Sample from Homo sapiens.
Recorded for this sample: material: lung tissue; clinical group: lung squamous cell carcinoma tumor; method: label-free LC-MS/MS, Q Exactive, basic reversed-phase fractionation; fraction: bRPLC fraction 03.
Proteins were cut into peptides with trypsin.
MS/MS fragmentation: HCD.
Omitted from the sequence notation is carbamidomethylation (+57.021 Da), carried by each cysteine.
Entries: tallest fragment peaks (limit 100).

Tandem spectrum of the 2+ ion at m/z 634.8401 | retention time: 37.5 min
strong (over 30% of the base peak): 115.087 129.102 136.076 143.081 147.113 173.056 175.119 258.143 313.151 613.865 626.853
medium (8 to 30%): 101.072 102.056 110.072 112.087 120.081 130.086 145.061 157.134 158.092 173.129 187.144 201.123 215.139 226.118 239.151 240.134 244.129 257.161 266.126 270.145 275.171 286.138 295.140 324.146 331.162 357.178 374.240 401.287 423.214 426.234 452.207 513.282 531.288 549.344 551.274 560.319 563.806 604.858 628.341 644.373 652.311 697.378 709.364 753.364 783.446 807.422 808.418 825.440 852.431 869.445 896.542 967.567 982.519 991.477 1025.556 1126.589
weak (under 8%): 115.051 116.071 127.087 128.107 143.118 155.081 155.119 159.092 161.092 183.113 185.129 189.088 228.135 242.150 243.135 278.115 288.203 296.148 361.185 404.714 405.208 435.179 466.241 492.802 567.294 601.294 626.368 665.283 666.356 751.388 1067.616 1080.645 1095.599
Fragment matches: 101.072 immonium Q; 110.072 immonium H; 115.087 a1; 129.102 y1-H2O; 130.086 y1-NH3; 143.081 b1; 147.113 y1; 159.092 immonium W; 226.118 b2-H2O; 244.129 b2; 257.161 y2-H2O; 258.143 y2-NH3; 275.171 y2; 313.151 b3-H2O; 331.162 b3; 374.240 y3; 423.214 int HWV; 426.234 b4-H2O; 452.207 int QHW; 466.241 int SIQH; 513.282 y8++; 551.274 int QHWV; 560.319 y4; 563.806 y9++; 697.378 y5; 709.364 b6; 825.440 y6; 1025.556 y8
Matches:
* (+43.01)-VTSIQHWVQK (99%)
Modified residues: carbamylation on the N-terminus | Mass error: -1.3 ppm | Share of listed intensity explained: 41% | Source protein: Haptoglobin-related protein (HPR, P00739) | Residues: 334-343 | Taxon: Homo sapiens | Observed mass: 1267.666 Da | Order not shown by the fragments: none